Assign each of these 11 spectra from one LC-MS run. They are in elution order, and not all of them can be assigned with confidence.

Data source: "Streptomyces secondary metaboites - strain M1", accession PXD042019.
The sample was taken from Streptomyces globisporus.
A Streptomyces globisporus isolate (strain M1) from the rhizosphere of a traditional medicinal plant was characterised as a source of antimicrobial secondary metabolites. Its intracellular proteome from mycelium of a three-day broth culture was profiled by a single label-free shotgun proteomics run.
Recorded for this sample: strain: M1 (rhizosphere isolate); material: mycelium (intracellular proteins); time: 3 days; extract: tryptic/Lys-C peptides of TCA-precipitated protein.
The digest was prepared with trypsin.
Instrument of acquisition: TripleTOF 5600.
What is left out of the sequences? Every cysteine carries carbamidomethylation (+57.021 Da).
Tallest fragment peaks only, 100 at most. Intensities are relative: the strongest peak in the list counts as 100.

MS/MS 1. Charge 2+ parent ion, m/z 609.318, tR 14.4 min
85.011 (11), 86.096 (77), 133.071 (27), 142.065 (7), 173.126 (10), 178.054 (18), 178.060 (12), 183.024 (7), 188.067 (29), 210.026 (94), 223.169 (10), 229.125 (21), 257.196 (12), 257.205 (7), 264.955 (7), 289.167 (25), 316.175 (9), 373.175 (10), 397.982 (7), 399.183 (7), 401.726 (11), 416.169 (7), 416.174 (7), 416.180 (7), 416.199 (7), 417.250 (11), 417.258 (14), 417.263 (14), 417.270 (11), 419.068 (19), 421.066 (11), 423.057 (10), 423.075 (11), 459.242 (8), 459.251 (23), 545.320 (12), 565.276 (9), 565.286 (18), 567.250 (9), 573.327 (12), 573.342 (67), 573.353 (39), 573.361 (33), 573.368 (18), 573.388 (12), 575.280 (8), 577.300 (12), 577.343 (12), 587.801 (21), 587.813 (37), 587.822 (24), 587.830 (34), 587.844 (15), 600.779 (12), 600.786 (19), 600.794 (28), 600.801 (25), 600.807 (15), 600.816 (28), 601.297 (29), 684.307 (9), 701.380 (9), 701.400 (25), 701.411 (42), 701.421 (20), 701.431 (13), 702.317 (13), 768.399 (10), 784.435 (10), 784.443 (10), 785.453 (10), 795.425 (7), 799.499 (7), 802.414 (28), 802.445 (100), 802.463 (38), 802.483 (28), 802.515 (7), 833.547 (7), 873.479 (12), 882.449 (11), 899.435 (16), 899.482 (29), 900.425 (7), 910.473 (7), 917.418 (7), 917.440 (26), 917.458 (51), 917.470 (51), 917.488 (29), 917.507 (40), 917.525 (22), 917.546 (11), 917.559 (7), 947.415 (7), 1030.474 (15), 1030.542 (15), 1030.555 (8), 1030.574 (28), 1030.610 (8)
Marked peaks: 86.096 imm. L/I, 188.067 b2, 289.167 y2, 401.726 y7^2, 416.180 b4, 417.258 y3, 459.242 y8^2, 573.342 y5, 600.801 precursor-NH3^2, 601.297 precursor-NH3^2 M+1, 684.307 b7-H2O, 701.400 y6, 702.317 b7, 784.443 y7-H2O, 802.445 y7, 899.482 y8-H2O, 917.488 y8, 1030.555 y9
Leading candidate: [+43.0058]-GSLDTQGVKNR (0.80); else something unlisted (0.20)

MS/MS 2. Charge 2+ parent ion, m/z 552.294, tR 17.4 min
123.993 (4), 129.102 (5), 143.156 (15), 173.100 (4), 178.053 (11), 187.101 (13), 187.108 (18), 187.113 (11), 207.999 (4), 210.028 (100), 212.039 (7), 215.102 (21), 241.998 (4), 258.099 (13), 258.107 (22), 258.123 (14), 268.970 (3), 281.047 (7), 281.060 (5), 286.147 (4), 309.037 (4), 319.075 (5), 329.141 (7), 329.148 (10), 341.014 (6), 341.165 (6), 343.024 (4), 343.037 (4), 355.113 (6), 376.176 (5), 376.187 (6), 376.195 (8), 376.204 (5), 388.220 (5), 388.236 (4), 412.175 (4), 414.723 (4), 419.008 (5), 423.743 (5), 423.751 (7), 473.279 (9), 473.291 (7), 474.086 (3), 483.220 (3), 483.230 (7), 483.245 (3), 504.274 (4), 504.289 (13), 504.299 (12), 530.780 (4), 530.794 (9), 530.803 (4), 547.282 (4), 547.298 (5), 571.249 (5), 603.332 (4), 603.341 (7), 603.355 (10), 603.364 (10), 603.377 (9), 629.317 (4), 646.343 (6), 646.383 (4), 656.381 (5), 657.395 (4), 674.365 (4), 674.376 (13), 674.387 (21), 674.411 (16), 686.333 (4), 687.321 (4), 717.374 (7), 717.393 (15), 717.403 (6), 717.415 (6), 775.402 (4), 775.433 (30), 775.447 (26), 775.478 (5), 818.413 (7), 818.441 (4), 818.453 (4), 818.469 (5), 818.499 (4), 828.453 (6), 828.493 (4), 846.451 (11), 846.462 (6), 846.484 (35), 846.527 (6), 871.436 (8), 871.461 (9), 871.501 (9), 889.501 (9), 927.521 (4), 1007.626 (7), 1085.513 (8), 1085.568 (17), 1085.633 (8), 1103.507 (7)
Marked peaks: 258.107 b2, 329.148 b3, 376.195 y3, 388.220 y7^2, 412.175 b4-H2O, 423.743 y8^2, 473.279 y9^2, 483.220 b5-H2O, 504.289 y4, 603.355 y5, 656.381 y6-H2O, 674.387 y6, 775.447 y7, 828.453 y8-H2O, 846.484 y8, 927.521 y9-H2O
Leading candidate: [+43.0058]-DVATAVKNSR (0.70); else something unlisted (0.30)

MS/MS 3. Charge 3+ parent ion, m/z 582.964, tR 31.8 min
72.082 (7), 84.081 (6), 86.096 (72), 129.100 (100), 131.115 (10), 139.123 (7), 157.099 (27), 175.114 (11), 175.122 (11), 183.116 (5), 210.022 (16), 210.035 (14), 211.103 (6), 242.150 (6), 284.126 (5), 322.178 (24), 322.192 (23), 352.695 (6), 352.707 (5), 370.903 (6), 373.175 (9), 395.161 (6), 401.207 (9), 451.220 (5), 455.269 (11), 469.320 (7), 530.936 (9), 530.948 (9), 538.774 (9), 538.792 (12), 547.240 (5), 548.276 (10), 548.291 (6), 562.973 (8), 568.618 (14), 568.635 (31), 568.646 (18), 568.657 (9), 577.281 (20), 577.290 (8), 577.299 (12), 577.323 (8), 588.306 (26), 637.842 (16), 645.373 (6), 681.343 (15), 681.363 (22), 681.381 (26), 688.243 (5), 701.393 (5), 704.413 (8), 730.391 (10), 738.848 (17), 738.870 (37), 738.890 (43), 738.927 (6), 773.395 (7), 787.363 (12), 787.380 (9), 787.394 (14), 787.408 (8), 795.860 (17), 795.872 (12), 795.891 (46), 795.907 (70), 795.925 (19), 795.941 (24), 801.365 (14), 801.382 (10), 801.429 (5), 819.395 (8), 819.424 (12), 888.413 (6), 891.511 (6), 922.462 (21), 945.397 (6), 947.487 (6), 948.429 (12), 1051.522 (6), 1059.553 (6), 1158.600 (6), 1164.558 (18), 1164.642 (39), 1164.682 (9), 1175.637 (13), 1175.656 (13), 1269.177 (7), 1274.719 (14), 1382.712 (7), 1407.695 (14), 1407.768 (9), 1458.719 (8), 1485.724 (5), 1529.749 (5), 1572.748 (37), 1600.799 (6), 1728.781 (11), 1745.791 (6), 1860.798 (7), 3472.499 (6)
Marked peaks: 72.082 imm. V, 84.081 imm. K-NH3, 86.096 imm. L/I, 129.100 a1, 157.099 b1, 175.122 y1, 322.192 y2, 352.695 y5^2, 401.207 y6-H2O^2, 538.774 y8^2, 548.276 y4, 577.290 precursor-NH3^3, 588.306 y9^2, 637.842 y10^2, 681.363 y11^2, 738.870 y12^2, 787.380 y13-NH3^2, 795.891 y13^2, 819.424 y6, 1158.600 y9-NH3, 1175.637 y9, 1407.695 b12-H2O, 1458.719 y12-H2O, 1572.748 b13
Leading candidate: [+43.0058]-LNDSVVKEDRPEFR (0.85); else something unlisted (0.15)
Molecular formula: C74H119N23O26

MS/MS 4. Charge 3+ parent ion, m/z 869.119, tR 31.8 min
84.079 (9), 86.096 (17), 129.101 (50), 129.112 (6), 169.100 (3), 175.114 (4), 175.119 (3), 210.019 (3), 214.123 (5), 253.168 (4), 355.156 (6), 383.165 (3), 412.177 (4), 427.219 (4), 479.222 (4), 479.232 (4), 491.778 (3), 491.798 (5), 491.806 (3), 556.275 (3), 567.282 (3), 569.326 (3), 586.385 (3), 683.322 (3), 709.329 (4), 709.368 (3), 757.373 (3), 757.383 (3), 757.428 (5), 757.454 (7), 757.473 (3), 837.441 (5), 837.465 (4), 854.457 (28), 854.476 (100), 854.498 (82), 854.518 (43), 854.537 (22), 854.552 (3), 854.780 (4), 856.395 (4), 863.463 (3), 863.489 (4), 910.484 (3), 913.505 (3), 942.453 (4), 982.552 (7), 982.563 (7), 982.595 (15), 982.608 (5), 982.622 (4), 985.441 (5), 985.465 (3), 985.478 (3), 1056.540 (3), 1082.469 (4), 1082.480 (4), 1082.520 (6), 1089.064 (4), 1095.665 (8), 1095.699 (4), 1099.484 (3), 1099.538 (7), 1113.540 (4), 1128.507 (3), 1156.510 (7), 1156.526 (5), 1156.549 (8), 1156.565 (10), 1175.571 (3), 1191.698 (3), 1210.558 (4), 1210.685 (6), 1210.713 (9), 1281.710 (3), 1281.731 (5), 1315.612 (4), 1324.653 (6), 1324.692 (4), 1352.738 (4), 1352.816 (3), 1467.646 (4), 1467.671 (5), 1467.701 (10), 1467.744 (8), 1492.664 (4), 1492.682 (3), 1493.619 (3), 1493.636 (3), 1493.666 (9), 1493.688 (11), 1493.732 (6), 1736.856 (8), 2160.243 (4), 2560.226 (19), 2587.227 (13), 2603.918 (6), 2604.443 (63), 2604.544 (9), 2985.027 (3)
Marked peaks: 84.079 imm. K-NH3, 86.096 imm. L/I, 129.112 imm. R, 175.119 y1, 383.165 PGNN internal, 412.177 b4-NH3, 491.798 y9^2, 567.282 PGNNLA internal, 757.373 b7, 757.428 y7, 837.465 y8-NH3, 854.476 y8, 982.595 y9, 985.465 b9, 1082.480 b10-NH3, 1089.064 y21^2, 1095.665 y10, 1156.526 b11, 1210.685 y11, 1281.731 y12, 1352.738 y13, 1492.682 b15-H2O, 1493.666 b15-NH3
Leading candidate: [+43.0058]-GLSQGDRVENGPAADIKPGNNLALR (0.80); else something unlisted (0.20)

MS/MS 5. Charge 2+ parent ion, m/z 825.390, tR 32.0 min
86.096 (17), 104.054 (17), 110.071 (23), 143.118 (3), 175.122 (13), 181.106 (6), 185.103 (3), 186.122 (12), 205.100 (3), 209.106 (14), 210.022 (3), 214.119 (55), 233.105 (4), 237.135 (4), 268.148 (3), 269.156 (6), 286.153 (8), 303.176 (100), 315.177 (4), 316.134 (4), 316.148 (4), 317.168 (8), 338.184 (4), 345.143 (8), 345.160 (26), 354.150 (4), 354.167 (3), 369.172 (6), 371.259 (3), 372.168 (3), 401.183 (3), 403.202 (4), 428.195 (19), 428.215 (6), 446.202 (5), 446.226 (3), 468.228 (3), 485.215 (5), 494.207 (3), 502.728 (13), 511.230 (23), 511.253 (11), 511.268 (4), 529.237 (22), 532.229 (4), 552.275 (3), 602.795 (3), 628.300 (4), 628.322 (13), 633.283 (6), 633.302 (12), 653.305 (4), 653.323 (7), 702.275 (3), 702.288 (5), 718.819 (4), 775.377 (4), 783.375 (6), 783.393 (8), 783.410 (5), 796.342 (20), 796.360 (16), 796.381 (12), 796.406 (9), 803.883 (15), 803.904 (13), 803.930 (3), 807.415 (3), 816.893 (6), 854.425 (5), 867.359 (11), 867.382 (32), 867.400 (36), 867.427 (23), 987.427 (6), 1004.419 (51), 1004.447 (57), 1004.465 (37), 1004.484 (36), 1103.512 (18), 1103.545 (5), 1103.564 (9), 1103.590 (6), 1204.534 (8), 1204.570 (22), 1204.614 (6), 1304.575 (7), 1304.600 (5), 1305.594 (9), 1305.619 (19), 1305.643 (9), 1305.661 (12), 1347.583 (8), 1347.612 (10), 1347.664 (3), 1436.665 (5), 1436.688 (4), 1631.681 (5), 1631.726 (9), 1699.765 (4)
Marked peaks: 86.096 imm. L/I, 104.054 imm. M, 110.071 imm. H, 175.122 y1, 186.122 a2, 214.119 b2, 237.135 VH internal, 286.153 y2-NH3, 303.176 y2, 317.168 a3, 338.184 TVH internal, 345.160 b3, 372.168 HAY internal, 401.183 y3-NH3, 428.195 b4-H2O, 446.202 b4, 502.728 y8^2, 529.237 b5-H2O, 552.275 y9^2, 602.795 y10^2, 628.322 b6-H2O, 633.302 y5, 653.305 y11^2, 718.819 y12^2, 775.377 y13^2, 783.375 b7, 796.360 y6, 854.425 b8, 867.400 y7, 987.427 y8-NH3, 1004.447 y8, 1103.512 y9, 1204.570 y10, 1305.619 y11, 1347.612 b12, 1436.665 y12
Leading candidate: [+43.0058]-GLMTTVHAYTNDQR (0.85); else something unlisted (0.15)
Molecular formula: C68H108N22O24S

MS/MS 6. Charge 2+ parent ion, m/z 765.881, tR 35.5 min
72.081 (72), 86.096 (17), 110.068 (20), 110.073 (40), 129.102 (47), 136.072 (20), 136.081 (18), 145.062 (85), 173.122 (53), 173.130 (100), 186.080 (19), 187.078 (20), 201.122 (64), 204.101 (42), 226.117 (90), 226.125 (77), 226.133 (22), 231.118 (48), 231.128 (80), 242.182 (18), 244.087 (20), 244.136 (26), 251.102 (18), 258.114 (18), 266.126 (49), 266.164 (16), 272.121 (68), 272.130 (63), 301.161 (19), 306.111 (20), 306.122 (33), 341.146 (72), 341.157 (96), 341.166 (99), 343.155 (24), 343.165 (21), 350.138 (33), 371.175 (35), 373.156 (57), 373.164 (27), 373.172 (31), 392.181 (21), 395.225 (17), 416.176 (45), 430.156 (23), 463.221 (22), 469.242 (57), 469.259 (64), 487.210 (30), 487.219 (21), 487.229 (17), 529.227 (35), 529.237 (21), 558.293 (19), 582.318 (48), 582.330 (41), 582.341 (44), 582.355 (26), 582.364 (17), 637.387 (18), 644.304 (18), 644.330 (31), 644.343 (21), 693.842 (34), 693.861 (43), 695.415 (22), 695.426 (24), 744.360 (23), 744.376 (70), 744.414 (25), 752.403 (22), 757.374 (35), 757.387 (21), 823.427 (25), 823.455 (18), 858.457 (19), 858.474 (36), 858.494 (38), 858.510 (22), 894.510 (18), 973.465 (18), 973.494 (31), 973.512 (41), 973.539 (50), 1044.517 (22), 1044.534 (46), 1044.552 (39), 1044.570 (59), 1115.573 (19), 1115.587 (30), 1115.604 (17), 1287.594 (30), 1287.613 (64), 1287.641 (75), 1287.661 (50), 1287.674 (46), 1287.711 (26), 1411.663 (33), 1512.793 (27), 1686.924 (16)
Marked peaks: 72.081 imm. V, 86.096 imm. L/I, 110.073 imm. H, 145.062 b1, 204.101 y2, 226.117 b2-H2O, 341.157 y3, 343.165 VGDA internal, 350.138 ADY internal, 392.181 DYI internal, 416.176 b4, 463.221 ADYI internal, 469.259 y4, 487.219 b5, 558.293 y10^2, 582.341 y5, 644.330 y12^2, 693.861 y13^2, 695.415 y6, 757.374 precursor-NH3^2, 858.474 y7, 973.512 y8, 1044.517 b10-H2O, 1044.552 y9, 1115.587 y10, 1287.641 y12
Leading candidate: [+43.0058]-TVGDAADYILKHQG (0.90)
Molecular formula: C66H103N19O23

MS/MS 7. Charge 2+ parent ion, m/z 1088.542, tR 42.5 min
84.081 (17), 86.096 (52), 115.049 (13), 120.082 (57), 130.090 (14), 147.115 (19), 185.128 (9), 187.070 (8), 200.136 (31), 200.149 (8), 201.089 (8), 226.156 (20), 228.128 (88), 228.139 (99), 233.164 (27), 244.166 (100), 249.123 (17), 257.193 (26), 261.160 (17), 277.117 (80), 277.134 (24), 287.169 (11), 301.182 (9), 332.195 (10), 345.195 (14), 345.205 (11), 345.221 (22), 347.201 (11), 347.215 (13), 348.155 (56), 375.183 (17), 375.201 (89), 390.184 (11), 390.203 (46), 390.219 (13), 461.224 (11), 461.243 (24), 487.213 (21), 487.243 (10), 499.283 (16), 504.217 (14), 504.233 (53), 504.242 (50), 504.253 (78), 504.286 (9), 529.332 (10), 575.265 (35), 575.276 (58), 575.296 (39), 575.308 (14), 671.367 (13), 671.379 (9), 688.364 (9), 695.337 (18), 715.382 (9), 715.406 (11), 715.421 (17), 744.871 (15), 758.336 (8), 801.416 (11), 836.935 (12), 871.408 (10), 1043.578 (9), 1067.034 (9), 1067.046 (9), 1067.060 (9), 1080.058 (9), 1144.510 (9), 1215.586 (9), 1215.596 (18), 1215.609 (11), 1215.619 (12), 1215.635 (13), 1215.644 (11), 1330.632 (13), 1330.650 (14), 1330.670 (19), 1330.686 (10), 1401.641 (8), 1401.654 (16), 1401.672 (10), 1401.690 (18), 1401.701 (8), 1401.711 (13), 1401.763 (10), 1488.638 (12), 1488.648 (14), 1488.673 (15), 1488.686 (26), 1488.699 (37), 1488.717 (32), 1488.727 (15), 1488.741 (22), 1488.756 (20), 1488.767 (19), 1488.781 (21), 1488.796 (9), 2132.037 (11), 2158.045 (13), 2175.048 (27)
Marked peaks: 84.081 imm. K-NH3, 86.096 imm. L/I, 115.049 b1, 120.082 imm. F, 147.115 y1, 200.136 a2, 226.156 y2-H2O, 244.166 y2, 347.201 a3, 348.155 FEA internal, 375.201 b3, 390.203 LFE internal, 461.243 LFEA internal, 504.242 b4, 529.332 y5, 575.276 b5, 688.364 b6, 715.406 y7, 744.871 y15^2, 801.416 y16^2, 836.935 y17^2, 1043.578 y10, 1215.619 y12, 1330.650 y13, 1401.690 y14, 1488.717 y15
Leading candidate: [+43.0058]-ALFEALSADGDEAKGEAITPK (0.90)
Molecular formula: C94H150N24O35

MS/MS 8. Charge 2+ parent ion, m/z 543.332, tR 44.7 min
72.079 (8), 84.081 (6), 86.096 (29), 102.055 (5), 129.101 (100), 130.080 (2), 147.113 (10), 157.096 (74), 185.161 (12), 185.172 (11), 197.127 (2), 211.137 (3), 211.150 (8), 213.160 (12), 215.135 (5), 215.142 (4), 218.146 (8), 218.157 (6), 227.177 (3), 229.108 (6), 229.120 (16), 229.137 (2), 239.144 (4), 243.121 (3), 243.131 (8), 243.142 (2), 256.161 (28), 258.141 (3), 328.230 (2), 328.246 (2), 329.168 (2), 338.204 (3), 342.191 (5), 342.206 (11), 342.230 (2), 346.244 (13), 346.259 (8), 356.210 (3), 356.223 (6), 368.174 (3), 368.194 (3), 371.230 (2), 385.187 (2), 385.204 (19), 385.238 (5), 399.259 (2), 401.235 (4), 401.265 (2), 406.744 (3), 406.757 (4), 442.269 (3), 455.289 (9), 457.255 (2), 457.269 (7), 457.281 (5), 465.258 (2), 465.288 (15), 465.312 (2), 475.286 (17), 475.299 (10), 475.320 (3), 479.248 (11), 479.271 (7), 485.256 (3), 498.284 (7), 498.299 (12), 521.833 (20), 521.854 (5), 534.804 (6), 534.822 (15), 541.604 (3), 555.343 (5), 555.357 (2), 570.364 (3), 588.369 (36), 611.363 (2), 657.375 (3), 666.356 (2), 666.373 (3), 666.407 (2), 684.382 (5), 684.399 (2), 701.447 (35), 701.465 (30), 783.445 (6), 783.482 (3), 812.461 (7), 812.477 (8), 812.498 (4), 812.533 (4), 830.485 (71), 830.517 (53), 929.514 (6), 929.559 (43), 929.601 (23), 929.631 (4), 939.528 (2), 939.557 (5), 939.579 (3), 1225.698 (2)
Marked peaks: 72.079 imm. V, 84.081 imm. K-NH3, 86.096 imm. L/I, 102.055 imm. E, 129.101 a1, 147.113 y1, 157.096 b1, 218.146 y2, 229.137 y4-H2O^2, 243.131 EI internal, 256.161 b2, 258.141 EK internal, 328.230 y3-H2O, 342.230 y6-H2O^2, 346.244 y3, 385.204 b3, 406.744 y7-H2O^2, 457.281 y4-H2O, 465.288 y8^2, 475.286 y4, 485.256 EILE internal, 498.299 b4, 534.822 precursor-NH3^2, 570.364 y5-H2O, 588.369 y5, 611.363 b5, 701.447 y6, 812.498 y7-H2O, 830.485 y7, 929.559 y8, 939.557 b8
Leading candidate: [+43.0058]-IVEILEKAK (0.85); else something unlisted (0.15)
Molecular formula: C49H88N12O15

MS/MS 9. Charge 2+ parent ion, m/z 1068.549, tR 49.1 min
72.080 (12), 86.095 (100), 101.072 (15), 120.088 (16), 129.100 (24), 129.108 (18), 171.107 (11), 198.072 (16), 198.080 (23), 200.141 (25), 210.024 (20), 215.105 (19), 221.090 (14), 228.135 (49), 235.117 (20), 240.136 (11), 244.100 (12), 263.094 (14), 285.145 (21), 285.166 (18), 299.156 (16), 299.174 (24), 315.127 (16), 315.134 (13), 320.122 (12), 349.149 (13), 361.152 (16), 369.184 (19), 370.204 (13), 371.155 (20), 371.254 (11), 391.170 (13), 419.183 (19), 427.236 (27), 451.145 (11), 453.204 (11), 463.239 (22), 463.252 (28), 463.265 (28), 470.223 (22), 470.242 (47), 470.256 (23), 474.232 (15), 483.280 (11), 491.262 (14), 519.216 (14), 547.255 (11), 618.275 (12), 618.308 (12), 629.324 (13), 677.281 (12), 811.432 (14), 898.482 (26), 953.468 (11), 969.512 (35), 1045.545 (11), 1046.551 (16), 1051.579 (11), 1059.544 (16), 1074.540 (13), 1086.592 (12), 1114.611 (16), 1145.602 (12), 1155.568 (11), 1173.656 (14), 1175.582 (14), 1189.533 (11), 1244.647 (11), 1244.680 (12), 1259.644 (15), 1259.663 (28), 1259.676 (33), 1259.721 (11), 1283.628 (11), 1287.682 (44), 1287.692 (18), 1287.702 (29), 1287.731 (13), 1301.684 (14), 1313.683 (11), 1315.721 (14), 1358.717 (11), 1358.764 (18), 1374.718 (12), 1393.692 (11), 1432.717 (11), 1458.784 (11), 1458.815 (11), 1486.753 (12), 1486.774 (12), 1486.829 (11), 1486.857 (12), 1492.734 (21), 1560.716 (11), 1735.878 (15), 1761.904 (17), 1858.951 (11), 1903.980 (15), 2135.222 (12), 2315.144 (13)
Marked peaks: 72.080 imm. V, 86.095 imm. L/I, 101.072 imm. Q, 200.141 a2, 215.105 y2-NH3, 228.135 b2, 453.204 b5-NH3, 470.242 b5, 1059.544 precursor-H2O^2, 1287.682 b13, 1358.717 b14, 1458.784 a15, 1486.774 b15
Leading candidate: [+43.0058]-AIGQGYASGLRGIAQDFGVNV (0.40); else something unlisted (0.60)

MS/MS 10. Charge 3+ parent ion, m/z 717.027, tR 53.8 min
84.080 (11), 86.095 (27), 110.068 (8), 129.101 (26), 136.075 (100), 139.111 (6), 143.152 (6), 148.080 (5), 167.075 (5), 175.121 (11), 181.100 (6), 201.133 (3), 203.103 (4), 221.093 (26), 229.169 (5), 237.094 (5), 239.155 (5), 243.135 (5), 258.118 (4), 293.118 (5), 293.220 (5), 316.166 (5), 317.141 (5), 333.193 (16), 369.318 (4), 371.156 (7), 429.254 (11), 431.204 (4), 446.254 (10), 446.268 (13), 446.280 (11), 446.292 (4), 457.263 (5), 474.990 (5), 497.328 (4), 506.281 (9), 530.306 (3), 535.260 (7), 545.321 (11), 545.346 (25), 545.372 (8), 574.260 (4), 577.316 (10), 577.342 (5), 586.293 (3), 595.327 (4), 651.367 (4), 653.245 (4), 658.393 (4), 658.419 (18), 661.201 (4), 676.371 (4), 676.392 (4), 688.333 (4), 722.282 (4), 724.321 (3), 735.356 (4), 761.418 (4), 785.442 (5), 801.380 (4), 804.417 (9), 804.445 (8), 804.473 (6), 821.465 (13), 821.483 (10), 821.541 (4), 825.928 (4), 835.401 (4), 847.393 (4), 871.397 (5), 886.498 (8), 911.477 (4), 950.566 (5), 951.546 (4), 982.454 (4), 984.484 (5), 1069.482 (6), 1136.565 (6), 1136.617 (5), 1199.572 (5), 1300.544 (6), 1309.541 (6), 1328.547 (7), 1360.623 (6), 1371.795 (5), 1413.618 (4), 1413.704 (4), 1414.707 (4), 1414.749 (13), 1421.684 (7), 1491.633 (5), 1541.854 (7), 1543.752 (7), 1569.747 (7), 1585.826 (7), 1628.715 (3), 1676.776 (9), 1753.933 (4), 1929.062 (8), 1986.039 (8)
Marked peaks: 84.080 imm. K-NH3, 86.095 imm. L/I, 136.075 imm. Y, 175.121 y1, 221.093 b2, 316.166 y3-NH3, 333.193 y3, 429.254 y4-NH3, 446.268 y4, 535.260 b10^2, 545.346 y5, 658.419 y6, 735.356 b7, 804.473 y7-NH3, 821.483 y7, 984.484 y18-NH3^2, 1069.482 b10, 1136.617 y10, 1413.704 y12, 1414.707 y12 M+1
Leading candidate: YGGTEVKYNGEEYLVLSAR via the M+1 peak (0.95)
Molecular formula: C96H146N24O32

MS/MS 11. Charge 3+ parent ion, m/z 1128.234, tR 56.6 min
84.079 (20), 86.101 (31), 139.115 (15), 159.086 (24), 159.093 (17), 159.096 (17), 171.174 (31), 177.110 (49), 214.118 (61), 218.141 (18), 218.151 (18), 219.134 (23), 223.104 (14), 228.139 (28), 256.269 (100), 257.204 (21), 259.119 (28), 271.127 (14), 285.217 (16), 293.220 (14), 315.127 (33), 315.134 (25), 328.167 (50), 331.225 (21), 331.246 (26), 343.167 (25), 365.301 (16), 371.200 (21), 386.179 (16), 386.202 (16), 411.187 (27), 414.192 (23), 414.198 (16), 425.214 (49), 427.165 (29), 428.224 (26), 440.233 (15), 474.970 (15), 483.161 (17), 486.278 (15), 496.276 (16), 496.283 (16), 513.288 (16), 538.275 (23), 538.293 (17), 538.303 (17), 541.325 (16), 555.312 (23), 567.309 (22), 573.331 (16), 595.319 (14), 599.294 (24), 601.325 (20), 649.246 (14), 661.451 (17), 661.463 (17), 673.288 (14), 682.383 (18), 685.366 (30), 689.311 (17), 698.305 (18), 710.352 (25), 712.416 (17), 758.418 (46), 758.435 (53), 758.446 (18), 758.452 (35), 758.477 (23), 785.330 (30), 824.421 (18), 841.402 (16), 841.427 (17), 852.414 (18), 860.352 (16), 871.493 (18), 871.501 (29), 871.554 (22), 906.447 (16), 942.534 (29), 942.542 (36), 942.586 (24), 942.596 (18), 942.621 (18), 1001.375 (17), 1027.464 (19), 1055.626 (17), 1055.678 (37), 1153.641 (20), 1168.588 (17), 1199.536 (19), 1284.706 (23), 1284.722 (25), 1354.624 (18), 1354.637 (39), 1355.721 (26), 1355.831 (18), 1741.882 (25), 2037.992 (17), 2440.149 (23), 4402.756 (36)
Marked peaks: 159.093 imm. W, 214.118 b2, 218.151 y2, 328.167 b3, 425.214 b4, 538.303 b5, 685.366 b6, 758.446 y7, 1055.626 y10, 1284.722 y12, 1354.637 b11
Leading candidate: [+43.0058]-GLNPLFQSHMWDGSAETLADNLAIGQELLAK (0.40); else something unlisted (0.60)